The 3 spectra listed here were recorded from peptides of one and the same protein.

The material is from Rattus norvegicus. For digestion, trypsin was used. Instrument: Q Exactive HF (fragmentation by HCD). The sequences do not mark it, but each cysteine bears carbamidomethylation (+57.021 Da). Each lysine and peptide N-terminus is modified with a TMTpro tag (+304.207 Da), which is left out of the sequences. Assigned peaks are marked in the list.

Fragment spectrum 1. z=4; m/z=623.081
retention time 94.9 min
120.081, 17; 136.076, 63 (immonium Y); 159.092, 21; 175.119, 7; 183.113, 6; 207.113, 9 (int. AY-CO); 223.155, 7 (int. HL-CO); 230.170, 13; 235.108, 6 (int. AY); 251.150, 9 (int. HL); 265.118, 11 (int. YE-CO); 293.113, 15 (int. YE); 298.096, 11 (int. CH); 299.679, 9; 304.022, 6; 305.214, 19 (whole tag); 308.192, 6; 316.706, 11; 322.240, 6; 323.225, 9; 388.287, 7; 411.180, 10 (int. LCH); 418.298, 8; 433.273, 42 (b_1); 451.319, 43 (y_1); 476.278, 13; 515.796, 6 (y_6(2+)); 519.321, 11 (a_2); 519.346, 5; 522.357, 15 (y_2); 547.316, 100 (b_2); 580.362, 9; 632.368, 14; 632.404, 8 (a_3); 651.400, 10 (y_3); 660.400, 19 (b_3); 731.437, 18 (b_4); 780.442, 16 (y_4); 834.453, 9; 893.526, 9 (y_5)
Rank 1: QNIAYEYLCHLEEAK - near certain, 99%

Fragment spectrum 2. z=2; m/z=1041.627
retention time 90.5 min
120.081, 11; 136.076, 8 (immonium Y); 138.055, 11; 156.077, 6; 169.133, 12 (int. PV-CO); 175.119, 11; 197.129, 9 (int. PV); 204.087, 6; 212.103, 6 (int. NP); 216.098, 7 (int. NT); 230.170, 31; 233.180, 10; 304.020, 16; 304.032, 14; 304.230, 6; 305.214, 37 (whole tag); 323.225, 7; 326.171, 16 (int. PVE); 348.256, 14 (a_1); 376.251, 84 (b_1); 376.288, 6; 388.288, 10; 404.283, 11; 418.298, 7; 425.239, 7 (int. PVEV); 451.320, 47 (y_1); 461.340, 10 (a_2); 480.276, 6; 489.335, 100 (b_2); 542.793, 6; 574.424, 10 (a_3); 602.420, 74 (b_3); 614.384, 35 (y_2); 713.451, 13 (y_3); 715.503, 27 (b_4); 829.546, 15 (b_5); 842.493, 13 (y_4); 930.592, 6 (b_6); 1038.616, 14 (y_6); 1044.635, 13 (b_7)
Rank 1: ALIINTNPVEVYK - near certain, 99%

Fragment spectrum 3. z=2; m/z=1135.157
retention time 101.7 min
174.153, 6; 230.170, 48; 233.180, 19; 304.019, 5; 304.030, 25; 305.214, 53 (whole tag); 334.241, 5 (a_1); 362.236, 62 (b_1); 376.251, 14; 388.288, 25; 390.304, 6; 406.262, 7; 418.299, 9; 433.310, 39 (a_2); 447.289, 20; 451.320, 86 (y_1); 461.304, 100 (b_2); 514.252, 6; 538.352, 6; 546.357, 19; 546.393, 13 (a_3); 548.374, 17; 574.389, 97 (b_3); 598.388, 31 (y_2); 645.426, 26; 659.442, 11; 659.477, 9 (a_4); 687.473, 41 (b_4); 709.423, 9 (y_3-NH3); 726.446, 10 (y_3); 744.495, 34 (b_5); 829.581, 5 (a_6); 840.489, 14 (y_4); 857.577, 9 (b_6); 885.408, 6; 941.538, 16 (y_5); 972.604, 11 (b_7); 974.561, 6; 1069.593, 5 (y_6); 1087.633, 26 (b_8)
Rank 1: GVLLGIDDLQTNQFK - near certain, 99%

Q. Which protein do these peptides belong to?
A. IQ motif containing GTPase activating protein 2 (Iqgap2, A0A8I6AM38).